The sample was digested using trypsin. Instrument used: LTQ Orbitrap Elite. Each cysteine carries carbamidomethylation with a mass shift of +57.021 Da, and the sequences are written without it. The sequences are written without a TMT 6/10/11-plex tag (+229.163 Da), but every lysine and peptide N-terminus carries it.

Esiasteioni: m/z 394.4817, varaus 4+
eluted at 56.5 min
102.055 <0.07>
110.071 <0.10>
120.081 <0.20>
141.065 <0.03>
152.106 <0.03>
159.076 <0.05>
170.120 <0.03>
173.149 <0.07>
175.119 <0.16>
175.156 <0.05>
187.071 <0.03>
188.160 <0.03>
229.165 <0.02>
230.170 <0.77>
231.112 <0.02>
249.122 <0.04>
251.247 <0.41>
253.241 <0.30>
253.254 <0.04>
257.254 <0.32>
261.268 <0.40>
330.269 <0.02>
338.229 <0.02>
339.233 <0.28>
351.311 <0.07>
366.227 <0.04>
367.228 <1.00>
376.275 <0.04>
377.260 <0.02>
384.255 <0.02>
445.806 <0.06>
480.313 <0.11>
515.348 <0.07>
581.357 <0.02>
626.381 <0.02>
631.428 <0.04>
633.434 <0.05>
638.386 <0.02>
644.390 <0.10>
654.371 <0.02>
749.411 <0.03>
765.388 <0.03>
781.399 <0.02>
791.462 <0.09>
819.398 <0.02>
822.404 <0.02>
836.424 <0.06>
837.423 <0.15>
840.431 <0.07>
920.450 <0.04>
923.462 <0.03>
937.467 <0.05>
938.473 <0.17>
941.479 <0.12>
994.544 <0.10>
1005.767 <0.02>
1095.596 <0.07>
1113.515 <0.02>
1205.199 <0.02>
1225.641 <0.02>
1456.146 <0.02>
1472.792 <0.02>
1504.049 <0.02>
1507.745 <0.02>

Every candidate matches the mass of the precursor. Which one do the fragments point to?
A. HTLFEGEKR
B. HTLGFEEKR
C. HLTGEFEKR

C fits best. Matched b and y fragment ions: 4 for A, 5 for B and 7 for C.

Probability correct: 99%
Fragment annotation:
102.055: immonium E
110.071: immonium H
120.081: immonium F
175.119: y1
230.170: cleaved tag
339.233: a1
367.228: b1
480.313: b2
515.348: y2-NH3
581.357: b3
638.386: b4
644.390: y3-NH3
749.411: b5-H2O
791.462: y4-NH3
994.544: y6
1095.596: y7